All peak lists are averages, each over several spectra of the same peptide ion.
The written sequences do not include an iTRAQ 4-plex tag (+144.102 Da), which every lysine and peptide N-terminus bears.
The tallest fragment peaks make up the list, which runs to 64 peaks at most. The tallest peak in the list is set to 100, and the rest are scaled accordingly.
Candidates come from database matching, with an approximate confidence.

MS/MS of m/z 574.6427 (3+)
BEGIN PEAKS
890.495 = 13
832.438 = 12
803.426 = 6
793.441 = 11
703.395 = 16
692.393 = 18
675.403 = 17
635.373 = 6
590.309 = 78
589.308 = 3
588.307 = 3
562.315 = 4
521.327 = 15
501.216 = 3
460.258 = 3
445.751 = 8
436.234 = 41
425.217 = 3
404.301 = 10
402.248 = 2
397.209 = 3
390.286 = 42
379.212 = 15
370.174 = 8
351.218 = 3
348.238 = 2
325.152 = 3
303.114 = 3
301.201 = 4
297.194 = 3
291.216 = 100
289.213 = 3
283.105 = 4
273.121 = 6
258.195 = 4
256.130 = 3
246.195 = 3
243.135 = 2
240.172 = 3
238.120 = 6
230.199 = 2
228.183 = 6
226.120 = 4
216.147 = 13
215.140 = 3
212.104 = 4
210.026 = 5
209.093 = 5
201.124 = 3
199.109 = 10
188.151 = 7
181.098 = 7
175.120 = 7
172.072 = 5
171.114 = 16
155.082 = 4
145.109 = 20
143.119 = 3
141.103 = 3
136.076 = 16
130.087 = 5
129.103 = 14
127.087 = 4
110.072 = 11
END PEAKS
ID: AYGPGIEPTGNMVK
Estimated confidence: almost certain
Monoisotopic mass: 1720.9062 Da | Explained intensity: 82% | Bonds covered: 12 of 13
Peak assignments:
BEGIN PEAKS
890.495 = 13 <y7>
832.438 = 12 <b7>
803.426 = 6 <n/a>
793.441 = 11 <y6>
703.395 = 16 <b6>
692.393 = 18 <y5>
675.403 = 17 <a6>
635.373 = 6 <y4>
590.309 = 78 <b5>
589.308 = 3 <n/a>
588.307 = 3 <n/a>
562.315 = 4 <a5>
521.327 = 15 <y3>
501.216 = 3 <int PTGNM>
460.258 = 3 <n/a>
445.751 = 8 <y7++>
436.234 = 41 <b3>
425.217 = 3 <n/a>
404.301 = 10 <n/a>
402.248 = 2 <n/a>
397.209 = 3 <int PGIE>
390.286 = 42 <y2>
379.212 = 15 <b2>
370.174 = 8 <int PTGN>
351.218 = 3 <a2>
348.238 = 2 <n/a>
325.152 = 3 <n/a>
303.114 = 3 <int GNM>
301.201 = 4 <n/a>
297.194 = 3 <n/a>
291.216 = 100 <y1>
289.213 = 3 <n/a>
283.105 = 4 <n/a>
273.121 = 6 <int TGN>
258.195 = 4 <n/a>
256.130 = 3 <int PTG>
246.195 = 3 <n/a>
243.135 = 2 <int IE>
240.172 = 3 <n/a>
238.120 = 6 <int PTG-H2O>
230.199 = 2 <n/a>
228.183 = 6 <n/a>
226.120 = 4 <n/a>
216.147 = 13 <b1>
215.140 = 3 <int IE-CO>
212.104 = 4 <int GPG>
210.026 = 5 <n/a>
209.093 = 5 <n/a>
201.124 = 3 <n/a>
199.109 = 10 <int PT>
188.151 = 7 <a1>
181.098 = 7 <int PT-H2O>
175.120 = 7 <n/a>
172.072 = 5 <int GN>
171.114 = 16 <int GI>
155.082 = 4 <int GP>
145.109 = 20 <whole tag>
143.119 = 3 <int GI-CO>
141.103 = 3 <n/a>
136.076 = 16 <Y immonium>
130.087 = 5 <n/a>
129.103 = 14 <n/a>
127.087 = 4 <int GP-CO>
110.072 = 11 <n/a>
END PEAKS

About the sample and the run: This sample is of Plasmodium falciparum origin. Fragmentation technique: HCD.